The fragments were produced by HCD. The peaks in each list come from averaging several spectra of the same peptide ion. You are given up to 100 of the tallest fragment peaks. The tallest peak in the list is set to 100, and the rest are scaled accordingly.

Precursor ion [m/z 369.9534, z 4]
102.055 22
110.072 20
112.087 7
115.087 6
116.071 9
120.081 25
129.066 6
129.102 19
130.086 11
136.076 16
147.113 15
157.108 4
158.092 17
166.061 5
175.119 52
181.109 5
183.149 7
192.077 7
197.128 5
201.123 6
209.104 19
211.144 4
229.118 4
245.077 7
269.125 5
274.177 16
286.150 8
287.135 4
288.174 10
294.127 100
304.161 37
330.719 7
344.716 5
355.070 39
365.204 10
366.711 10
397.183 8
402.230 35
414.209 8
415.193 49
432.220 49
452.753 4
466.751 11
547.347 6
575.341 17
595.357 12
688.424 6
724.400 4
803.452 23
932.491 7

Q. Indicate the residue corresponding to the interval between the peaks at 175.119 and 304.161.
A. Gap of 129.042 observed, consistent with residue mass 129.043 for glutamate (E).

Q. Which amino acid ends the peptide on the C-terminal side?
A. Arginine (R).

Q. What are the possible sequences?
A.
  AHRPIIDELQER (prob. 99%)

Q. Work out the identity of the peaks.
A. 175.12 is y1; 432.22 is y3; 415.19 is y3-NH3; 304.16 is y2; 402.23 is b7^2+; 803.45 is b7; 102.06 is imm. E; 110.07 is imm. H; 209.10 is b2; 575.34 is b5; 158.09 is y1-NH3; 466.75 is b8^2+; 365.20 is b3; 288.17 is b5^2+; 286.15 is y2-H2O; 414.21 is y3-H2O; 932.49 is b8; 245.08 is int(DE); 112.09 is imm. R-NH3; 183.15 is int(PI-CO); 201.12 is int(ID-CO); 547.35 is a5; 688.42 is b6; 181.11 is a2; 344.72 is b6^2+; 211.14 is int(PI); 157.11 is y1-H2O; 287.14 is y2-NH3; 229.12 is int(ID)

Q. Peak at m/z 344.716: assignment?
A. The peak at m/z 344.716 is assigned to b6^2+, which represents the first 6 residues (AHRPII), charge 2+.

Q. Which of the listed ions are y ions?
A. y1, y2 and y3.